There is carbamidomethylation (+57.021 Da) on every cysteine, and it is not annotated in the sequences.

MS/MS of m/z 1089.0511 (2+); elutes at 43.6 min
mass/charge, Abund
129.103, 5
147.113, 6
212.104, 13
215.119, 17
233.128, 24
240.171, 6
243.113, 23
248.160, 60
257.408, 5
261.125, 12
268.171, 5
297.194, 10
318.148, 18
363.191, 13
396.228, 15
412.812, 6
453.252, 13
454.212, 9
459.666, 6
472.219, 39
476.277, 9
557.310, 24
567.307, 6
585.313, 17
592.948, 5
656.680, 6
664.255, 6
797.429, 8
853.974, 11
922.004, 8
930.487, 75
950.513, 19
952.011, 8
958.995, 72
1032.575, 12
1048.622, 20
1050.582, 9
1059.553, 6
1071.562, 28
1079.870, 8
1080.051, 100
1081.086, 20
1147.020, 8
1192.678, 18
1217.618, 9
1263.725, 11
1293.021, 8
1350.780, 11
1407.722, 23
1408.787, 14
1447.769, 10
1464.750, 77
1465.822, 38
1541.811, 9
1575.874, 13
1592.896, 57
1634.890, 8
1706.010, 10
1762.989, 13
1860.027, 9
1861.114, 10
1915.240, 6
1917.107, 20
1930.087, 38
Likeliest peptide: (+42.01)-AFGPGLQGGSAGSPARFTIDTK
Conf.: fairly confident
Modified residues: acetylation on the N-terminus; Elemental formula: C96H149N27O31; Share of listed intensity explained: 53%; Cleavages seen: 10 of 21; Protein: Filamin-A (FLNA, P21333); Residues: 1072-1093; Protein's organism: Homo sapiens; Precursor neutral mass: 2176.088 Da
Peak identities: 147.113: y1 +K; 248.160: y2 +T; 363.191: y3 +D; 476.277: y4 +I; 1407.722: y14; 1464.750: y15 +G; 930.487: y19^2; 958.995: y20^2 +G; 261.125: b2 +(+42.01)-AF; 318.148: b3 +G; 472.219: b5 +PG; 585.313: b6 +L; 129.103: y1-H2O; 243.113: b2-H2O; 454.212: b5-H2O; 233.128: a2; 557.310: a6; 1080.051: p-H2O^2; 212.104: GPG internal; 396.228: PGLQ internal

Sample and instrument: Organism of origin: Homo sapiens. Digestion enzyme: trypsin. Fragmentation by HCD.